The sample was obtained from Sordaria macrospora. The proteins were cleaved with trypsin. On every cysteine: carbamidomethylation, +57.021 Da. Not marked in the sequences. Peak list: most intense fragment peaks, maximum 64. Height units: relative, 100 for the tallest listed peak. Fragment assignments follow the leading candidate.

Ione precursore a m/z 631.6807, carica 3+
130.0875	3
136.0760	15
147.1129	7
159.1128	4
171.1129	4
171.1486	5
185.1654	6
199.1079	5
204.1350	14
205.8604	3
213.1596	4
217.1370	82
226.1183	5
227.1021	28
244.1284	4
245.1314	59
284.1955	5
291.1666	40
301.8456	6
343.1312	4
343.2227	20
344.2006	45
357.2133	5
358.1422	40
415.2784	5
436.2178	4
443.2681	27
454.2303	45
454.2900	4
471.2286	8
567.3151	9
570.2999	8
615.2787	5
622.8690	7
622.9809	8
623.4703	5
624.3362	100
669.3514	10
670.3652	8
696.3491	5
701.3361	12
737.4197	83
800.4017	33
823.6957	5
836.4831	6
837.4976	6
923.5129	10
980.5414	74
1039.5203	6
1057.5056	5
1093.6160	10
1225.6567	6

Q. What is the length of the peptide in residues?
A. It has 18 residues.

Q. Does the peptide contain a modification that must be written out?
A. Nope.

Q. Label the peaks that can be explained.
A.
mz,ion
147.1129,y1
204.1350,y2
291.1666,y3
454.2303,y4
567.3151,y5
624.3362,y6
737.4197,y7
836.4831,y8
923.5129,y9
980.5414,y10
1093.6160,y11
245.1314,b2
344.2006,b3
443.2681,b4
800.4017,b7
130.0875,y1-NH3
436.2178,y4-H2O
1039.5203,b10-H2O
217.1370,a2
171.1129,internal IG
185.1654,internal IV-CO
199.1079,internal PE-CO
213.1596,internal IV
226.1183,internal GSV-H2O
227.1021,internal PE
244.1284,internal GSV
284.1955,internal IGI
357.2133,internal IGSV
358.1422,internal PEM
471.2286,internal PEMI
615.2787,internal PEMIGS
136.0760,imm Y

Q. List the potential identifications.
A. MIVVPEMIGSVIGIYSGK
Match confidence: 99%
Competing matches: none

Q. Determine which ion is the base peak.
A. Peak m/z 624.3362 -> y6: the last 6 residues (GIYSGK), charge 1+.